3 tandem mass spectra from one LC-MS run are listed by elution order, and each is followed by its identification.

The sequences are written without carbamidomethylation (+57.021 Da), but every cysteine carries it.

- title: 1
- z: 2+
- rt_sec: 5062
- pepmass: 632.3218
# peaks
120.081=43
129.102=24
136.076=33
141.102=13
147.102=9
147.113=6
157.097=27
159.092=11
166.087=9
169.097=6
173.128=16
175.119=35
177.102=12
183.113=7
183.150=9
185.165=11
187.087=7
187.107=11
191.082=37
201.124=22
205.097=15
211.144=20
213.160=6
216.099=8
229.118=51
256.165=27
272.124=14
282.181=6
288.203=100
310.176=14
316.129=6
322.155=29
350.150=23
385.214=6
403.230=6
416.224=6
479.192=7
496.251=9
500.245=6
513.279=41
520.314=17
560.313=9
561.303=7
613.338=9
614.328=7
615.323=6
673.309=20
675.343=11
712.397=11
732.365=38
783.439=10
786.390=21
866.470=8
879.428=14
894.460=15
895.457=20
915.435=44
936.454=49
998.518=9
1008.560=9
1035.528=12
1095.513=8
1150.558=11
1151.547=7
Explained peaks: 120.081: imm. F | 175.119: y1 | 201.124: a2 | 229.118: b2 | 272.124: int DVG | 288.203: y2 | 310.176: b3-H2O | 403.230: y3 | 561.303: y5 | 675.343: y6 | 732.365: y7 | 879.428: y8 | 936.454: y9 | 1035.528: y10 | 1150.558: y11
Sequence: IDVGFGNSAN(deam)LR
Estimated confidence: 0.98
Calculated monoisotopic mass: 1262.6255 Da
Error: +2.8 ppm
Backbone bonds with an ion: 10 of 11

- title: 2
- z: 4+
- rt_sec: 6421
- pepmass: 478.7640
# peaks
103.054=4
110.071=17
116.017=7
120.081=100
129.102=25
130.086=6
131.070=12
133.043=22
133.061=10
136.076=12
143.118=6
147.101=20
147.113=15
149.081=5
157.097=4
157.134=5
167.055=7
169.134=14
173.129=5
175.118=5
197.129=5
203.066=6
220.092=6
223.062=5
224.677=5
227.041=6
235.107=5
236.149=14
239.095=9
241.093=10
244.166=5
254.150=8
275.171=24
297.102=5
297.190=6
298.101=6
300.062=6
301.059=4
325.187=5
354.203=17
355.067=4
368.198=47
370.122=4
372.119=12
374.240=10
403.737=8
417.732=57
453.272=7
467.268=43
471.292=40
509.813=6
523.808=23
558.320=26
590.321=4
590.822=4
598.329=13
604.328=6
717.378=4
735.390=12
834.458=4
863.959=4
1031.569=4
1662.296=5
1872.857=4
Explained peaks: 110.071: imm. H | 120.081: b2-NH3++ | 129.102: y1-H2O | 130.086: y1-NH3 | 133.043: imm. C(cam) | 147.113: y1 | 157.097: int VG | 169.134: int PV-CO | 197.129: int PV | 235.107: int FS | 236.149: y5++ | 254.150: int PVG | 275.171: y3 | 325.187: int PVGA | 368.198: b6++ | 374.240: y4 | 417.732: b7++ | 467.268: b8++ | 471.292: y5 | 523.808: b9++ | 558.320: y6 | 598.329: b5 | 717.378: b6-H2O | 735.390: b6 | 834.458: b7
Sequence: VRDNLHVVLCFSPVGAK as its M+1 isotope
Estimated confidence: 0.99
Calculated monoisotopic mass: 1910.0196 Da
Backbone bonds with an ion: 10 of 16

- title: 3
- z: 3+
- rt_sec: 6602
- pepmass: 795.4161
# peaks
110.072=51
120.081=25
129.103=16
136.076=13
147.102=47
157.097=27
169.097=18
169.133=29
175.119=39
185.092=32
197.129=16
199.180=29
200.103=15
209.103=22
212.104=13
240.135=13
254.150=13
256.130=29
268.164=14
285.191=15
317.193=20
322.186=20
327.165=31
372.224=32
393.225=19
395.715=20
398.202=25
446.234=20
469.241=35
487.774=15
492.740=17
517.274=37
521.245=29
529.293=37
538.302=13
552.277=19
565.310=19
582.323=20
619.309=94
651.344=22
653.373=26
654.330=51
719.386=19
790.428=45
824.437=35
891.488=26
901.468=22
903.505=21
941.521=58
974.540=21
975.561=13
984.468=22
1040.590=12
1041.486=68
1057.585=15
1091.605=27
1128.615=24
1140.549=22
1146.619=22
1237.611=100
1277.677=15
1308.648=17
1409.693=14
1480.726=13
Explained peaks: 110.072: imm. H | 157.097: a2 | 169.097: int PA | 169.133: int PV-CO | 175.119: y1 | 185.092: b2 | 197.129: int PV | 209.103: int HA | 240.135: int PAA | 254.150: int PVG | 256.130: b3 | 268.164: int APV | 317.193: y3 | 322.186: int ALH | 327.165: b4 | 393.225: int AALH | 395.715: b9++ | 398.202: b5 | 446.234: y4 | 469.241: b6 | 487.774: b11++ | 492.740: y9++ | 517.274: y5 | 521.245: y10++ | 529.293: b12-H2O++ | 538.302: b12++ | 582.323: b7 | 619.309: y12++ | 654.330: y6 | 719.386: b8 | 790.428: b9 | 824.437: y8 | 901.468: y18++ | 903.505: b10 | 974.540: b11 | 984.468: y9 | 1041.486: y10 | 1057.585: b12-H2O | 1128.615: b13-H2O | 1140.549: y11 | 1146.619: b13 | 1237.611: y12 | 1308.648: y13 | 1409.693: y14 | 1480.726: y15
Sequence: SPAAAALHALATAPVGCGLHAEAAR as its M+1 isotope
Estimated confidence: 0.99
Calculated monoisotopic mass: 2382.2226 Da
Backbone bonds with an ion: 21 of 24

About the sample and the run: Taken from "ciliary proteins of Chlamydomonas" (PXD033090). Species: Chlamydomonas reinhardtii. Sample details: strain: 21gr (CC-1690, mt+); genotype: wild type; material: cilia. Digestion of the proteins employed trypsin. Acquired on Q Exactive HF with HCD.